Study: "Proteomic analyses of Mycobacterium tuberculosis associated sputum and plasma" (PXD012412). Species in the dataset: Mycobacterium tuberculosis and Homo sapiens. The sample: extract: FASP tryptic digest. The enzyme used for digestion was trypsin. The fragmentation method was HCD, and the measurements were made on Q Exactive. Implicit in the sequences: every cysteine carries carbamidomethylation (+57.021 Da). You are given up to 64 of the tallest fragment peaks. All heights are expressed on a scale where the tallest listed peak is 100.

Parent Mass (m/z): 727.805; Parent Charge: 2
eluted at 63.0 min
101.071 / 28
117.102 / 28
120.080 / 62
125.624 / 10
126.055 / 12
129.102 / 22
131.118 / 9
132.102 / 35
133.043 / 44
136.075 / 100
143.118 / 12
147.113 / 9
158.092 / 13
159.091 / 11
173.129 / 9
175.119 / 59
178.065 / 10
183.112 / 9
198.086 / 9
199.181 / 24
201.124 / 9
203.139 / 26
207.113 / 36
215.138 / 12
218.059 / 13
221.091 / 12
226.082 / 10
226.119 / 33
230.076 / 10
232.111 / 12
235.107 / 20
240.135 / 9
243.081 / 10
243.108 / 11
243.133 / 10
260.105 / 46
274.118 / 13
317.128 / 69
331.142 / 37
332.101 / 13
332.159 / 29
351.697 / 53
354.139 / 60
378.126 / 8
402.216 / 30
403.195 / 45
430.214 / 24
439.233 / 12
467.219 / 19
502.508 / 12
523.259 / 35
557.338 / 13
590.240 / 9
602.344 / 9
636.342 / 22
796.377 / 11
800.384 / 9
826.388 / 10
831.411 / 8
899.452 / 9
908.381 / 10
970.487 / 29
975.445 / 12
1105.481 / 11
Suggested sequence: VCGLCGNFDDNAI
P(correct): 0.99
PTMs: only the fixed ones; Calculated monoisotopic mass: 1453.5966 Da; Intensity explained: 30%; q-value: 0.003; Protein match: Mucin-5B (MUC5B, Q9HC84); Residues: 1022-1034; Taxon: Homo sapiens; Measured neutral mass: 1453.595 Da; Specificity: one end was not made by the enzyme; Residues whose order the peaks leave open: V1-C2, G6-F8, D9-N11
Labelled peaks:
101.071 / 28 ?
117.102 / 28 ?
120.080 / 62 imm F
125.624 / 10 ?
126.055 / 12 ?
129.102 / 22 ?
131.118 / 9 ?
132.102 / 35 y_1+
133.043 / 44 imm C(cam)
136.075 / 100 ?
143.118 / 12 ?
147.113 / 9 ?
158.092 / 13 ?
159.091 / 11 ?
173.129 / 9 ?
175.119 / 59 ?
178.065 / 10 ?
183.112 / 9 ?
198.086 / 9 ?
199.181 / 24 ?
201.124 / 9 ?
203.139 / 26 y_2+
207.113 / 36 ?
215.138 / 12 ?
218.059 / 13 ?
221.091 / 12 ?
226.082 / 10 ?
226.119 / 33 ?
230.076 / 10 ?
232.111 / 12 a_2+
235.107 / 20 ?
240.135 / 9 ?
243.081 / 10 ?
243.108 / 11 ?
243.133 / 10 ?
260.105 / 46 b_2+
274.118 / 13 ?
317.128 / 69 b_3+
331.142 / 37 internal CGL
332.101 / 13 internal CGN
332.159 / 29 ?
351.697 / 53 ?
354.139 / 60 ?
378.126 / 8 internal FDD
402.216 / 30 a_4+
403.195 / 45 ?
430.214 / 24 b_4+
439.233 / 12 ?
467.219 / 19 ?
502.508 / 12 ?
523.259 / 35 ?
557.338 / 13 ?
590.240 / 9 b_5+
602.344 / 9 ?
636.342 / 22 ?
796.377 / 11 ?
800.384 / 9 ?
826.388 / 10 ?
831.411 / 8 ?
899.452 / 9 ?
908.381 / 10 b_8+
970.487 / 29 ?
975.445 / 12 ?
1105.481 / 11 ?